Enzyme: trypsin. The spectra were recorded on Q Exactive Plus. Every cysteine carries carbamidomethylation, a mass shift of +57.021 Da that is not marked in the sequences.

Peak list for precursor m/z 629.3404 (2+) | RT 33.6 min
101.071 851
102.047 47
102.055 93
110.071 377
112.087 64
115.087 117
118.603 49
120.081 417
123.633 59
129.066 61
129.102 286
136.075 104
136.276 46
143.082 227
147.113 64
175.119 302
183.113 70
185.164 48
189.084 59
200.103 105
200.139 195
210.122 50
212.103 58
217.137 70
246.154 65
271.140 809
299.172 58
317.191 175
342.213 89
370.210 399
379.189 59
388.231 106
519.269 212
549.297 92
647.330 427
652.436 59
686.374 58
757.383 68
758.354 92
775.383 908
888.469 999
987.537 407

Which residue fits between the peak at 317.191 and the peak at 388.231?
Observed difference: 71.040. Matching residue: alanine (A). Residue mass: 71.037.

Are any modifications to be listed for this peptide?
The answer is no.

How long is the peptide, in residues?
Peptide length = 12 residues.

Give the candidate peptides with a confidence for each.
AAQVLQQMAAAR (near certain, 99%)

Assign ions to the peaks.
- imm(Q), 101.071
- imm(R-17), 112.087
- a2, 115.087
- b2, 143.082
- y1, 175.119
- int. AQ, 200.103
- y2, 246.154
- b3, 271.140
- int. AQV, 299.172
- y3, 317.191
- a4, 342.213
- b4, 370.210
- y4, 388.231
- y5, 519.269
- y6, 647.330
- y7-17, 758.354
- y7, 775.383
- y8, 888.469
- y9, 987.537